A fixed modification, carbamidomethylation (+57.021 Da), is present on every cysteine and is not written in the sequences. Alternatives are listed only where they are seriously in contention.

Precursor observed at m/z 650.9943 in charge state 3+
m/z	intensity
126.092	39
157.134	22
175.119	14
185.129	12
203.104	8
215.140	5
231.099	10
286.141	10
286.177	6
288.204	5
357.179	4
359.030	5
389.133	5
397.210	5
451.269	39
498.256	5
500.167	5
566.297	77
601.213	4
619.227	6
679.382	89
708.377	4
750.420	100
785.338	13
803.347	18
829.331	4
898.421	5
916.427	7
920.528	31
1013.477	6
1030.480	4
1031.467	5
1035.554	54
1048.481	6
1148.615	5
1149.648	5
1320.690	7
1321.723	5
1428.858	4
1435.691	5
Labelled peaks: 126.092 immonium K(ac)-NH3 | 157.134 a2 | 175.119 y1 | 185.129 b2 | 203.104 internal-TE-CO | 215.140 internal-LT | 231.099 internal-TE | 286.141 internal-DK[+42.0106] | 286.177 b3 | 288.204 y2 | 357.179 internal-DK[+42.0106]A | 389.133 internal-TDGD | 397.210 b4-H2O | 451.269 y3 | 498.256 b5-H2O | 566.297 y4 | 679.382 y5 | 750.420 y6 | 785.338 b8-H2O | 803.347 b8 | 898.421 b9-H2O | 916.427 b9 | 920.528 y7 | 1031.467 b10 | 1035.554 y8 | 1320.690 y11
Interpretation: ALTETDGDIDK[+42.0106]AIDYLR
Probability correct: 0.90
Modified residues: acetylation on K11
Formula: C84H135N21O32
Bonds covered: 12 of 16
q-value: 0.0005
Protein: Elongation factor Ts (tsf, P64054)
Species: Staphylococcus aureus
Order not shown by the fragments: A1-L2, E4-D6, G7-D8

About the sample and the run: Sample from Staphylococcus aureus. The digest was prepared with trypsin. Source instrument: Orbitrap Fusion Lumos.